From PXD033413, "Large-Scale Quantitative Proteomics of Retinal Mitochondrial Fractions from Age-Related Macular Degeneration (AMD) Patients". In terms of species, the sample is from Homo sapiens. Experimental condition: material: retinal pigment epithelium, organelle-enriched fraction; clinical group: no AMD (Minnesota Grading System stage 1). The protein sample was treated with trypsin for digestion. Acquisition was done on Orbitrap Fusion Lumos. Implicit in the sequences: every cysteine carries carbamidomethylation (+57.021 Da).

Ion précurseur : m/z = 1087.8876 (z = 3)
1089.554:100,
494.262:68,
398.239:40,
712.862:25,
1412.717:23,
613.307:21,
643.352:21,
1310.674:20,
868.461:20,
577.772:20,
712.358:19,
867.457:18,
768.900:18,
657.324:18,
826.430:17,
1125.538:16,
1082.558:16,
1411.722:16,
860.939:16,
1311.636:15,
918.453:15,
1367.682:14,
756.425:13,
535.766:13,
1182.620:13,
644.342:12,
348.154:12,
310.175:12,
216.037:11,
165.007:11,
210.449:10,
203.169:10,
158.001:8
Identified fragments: {"y2": 310.175, "y4": 494.262, "y5": 657.324, "y7": 867.457, "y9": 1125.538, "y11": 1310.674, "y12": 1411.722, "b10^2+": 577.772, "b13^2+": 712.358, "b14^2+": 768.900, "b16-NH3^2+": 860.939, "internal YPS": 348.154, "internal LGIN": 398.239, "b13^2+ isotope": 712.862, "y7 isotope": 868.461, "y12 isotope": 1412.717}
Interpretation: FEEPRPGFHGVLGINSITGKEEPLYPSYK (high)
Mods: none; Chemical formula: C151H225N37O44; Calculated mass: 3260.6506 Da; Mass error: -3.0 ppm; Matched intensity: 53%; Bonds covered: 10 of 28; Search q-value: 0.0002; From protein: Anoctamin-10 (ANO10, Q9NW15); Protein's organism: Homo sapiens; Observed mass: 3260.641 Da